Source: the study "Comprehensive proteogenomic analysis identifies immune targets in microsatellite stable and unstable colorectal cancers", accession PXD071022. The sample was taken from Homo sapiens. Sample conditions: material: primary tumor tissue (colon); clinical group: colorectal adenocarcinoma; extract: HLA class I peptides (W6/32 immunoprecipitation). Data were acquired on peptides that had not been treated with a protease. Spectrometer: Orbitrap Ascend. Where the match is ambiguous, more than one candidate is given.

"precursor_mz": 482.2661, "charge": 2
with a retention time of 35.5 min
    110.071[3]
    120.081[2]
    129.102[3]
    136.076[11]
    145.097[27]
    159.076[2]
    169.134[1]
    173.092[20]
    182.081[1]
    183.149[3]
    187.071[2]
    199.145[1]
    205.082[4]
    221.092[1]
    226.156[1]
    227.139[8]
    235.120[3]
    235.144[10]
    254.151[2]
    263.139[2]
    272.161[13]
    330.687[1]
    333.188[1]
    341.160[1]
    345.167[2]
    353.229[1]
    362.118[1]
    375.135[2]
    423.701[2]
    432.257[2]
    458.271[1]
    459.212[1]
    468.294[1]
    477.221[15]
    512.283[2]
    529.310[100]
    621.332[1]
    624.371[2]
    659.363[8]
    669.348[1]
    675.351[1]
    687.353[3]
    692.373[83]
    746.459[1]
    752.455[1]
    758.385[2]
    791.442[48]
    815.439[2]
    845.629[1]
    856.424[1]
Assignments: 333.188 y3 +RSA | 432.257 y4 +V | 529.310 y5 +P | 692.373 y6 +Y | 791.442 y7 +V | 173.092 b2 +TA | 272.161 b3 +V | 159.076 y2-H2O | 512.283 y5-NH3 | 675.351 y6-NH3 | 254.151 b3-H2O | 145.097 a2 | 235.144 internal VY-CO | 263.139 internal VY | 353.229 internal PVR | 136.076 imm. Y
Best candidate: TAVYPVRSA (confidence 0.99)
Monoisotopic mass: 962.5185 Da | Share of listed intensity explained: 79% | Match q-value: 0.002 | Source protein: Myelin-associated neurite-outgrowth inhibitor (FAM168B, A1KXE4) | Measured neutral mass: 962.518 Da | Order not fixed by the main ion series: T1-A2, R7-A9